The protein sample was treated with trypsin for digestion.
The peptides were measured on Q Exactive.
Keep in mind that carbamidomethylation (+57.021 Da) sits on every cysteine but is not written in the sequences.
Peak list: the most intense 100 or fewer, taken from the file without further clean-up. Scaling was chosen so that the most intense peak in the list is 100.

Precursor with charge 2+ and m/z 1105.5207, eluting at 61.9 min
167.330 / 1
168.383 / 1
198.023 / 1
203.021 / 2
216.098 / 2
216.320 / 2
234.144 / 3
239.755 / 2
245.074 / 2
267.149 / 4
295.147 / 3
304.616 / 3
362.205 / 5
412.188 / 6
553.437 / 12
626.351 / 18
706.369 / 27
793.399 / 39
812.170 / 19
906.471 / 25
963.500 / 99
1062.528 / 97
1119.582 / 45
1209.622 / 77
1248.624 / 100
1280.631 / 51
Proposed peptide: FFSQGYEAAFGAIDETIESK, probability 0.90
Molecular formula: C101H144N22O34 | Calculated monoisotopic mass: 2209.0215 Da | Precursor mass error: +2.4 ppm | Share of listed intensity explained: 41% | Bond coverage: 6 of 19 | Observed mass: 2209.027 Da | Residues the ladder does not order: S3-A8, G11-D14, E15-E18, S19-K20
Labelled peaks:
216.098,internal SQ
234.144,y2
267.149,a2
295.147,b2
706.369,y6
1062.528,y10
1209.622,y11
1280.631,y12